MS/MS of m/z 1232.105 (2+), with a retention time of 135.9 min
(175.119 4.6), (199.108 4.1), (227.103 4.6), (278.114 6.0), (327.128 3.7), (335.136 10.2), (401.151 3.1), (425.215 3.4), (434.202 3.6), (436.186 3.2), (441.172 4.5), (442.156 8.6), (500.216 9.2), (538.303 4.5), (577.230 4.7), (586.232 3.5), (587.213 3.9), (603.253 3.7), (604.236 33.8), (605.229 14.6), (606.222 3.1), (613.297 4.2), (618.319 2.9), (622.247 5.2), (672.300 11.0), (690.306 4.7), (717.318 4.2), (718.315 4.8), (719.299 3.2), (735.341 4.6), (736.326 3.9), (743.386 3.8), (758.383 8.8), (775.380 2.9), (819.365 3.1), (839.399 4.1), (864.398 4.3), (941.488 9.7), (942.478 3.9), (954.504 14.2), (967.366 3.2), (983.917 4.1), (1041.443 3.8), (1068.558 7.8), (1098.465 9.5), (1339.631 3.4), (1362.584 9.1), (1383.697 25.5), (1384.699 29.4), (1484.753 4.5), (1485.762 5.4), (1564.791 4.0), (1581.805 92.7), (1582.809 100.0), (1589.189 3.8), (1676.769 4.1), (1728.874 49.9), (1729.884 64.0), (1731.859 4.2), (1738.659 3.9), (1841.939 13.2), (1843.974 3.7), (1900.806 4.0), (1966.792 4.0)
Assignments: 175.12 (y1 +R) | 425.22 (y3 +YS) | 538.30 (y4 +I) | 758.38 (y6 +GY) | 954.50 (y8 +PV) | 1068.56 (y9 +N) | 1383.70 (y12 +PAF) | 1484.75 (y13 +T) | 1581.81 (y14 +P) | 1728.87 (y15 +F) | 1841.94 (y16 +I) | 622.25 (b6) | 1564.79 (y14-NH3) | 327.13 (b4-H2O) | 441.17 (b5-H2O) | 442.16 (b5-NH3) | 604.24 (b6-H2O) | 717.32 (b7-H2O) | 864.40 (b8-H2O) | 199.11 (int(PT)) | 278.11 (int(NY)) | 335.14 (int(GNY)) | 436.19 (int(TGNY)) | 1384.70 (y12 iso1) | 1485.76 (y13 iso1) | 1582.81 (y14 iso1) | 1729.88 (y15 iso1)
Shortlist:
* EGTGNYIFPTPAFNPVGYIYSR 99%
Formula: C116H163N27O33; Calculated monoisotopic mass: 2462.1907 Da; Bonds covered: 11 of 21; Source protein: Uncharacterized protein (B9G79_11535, A0A1Z3N9L0); Residues whose order the peaks leave open: E1-Y6, P11-F13, P15-V16, G17-Y18, Y20-S21

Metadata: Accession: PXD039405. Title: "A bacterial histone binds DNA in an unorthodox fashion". Conditions of this sample: organism: Bdellovibrio bacteriovorus; material: cells; extract: whole cell extract; method: Q Exactive, HCD, 120 min gradient. The protease here was trypsin. For these spectra the fragmentation method was HCD.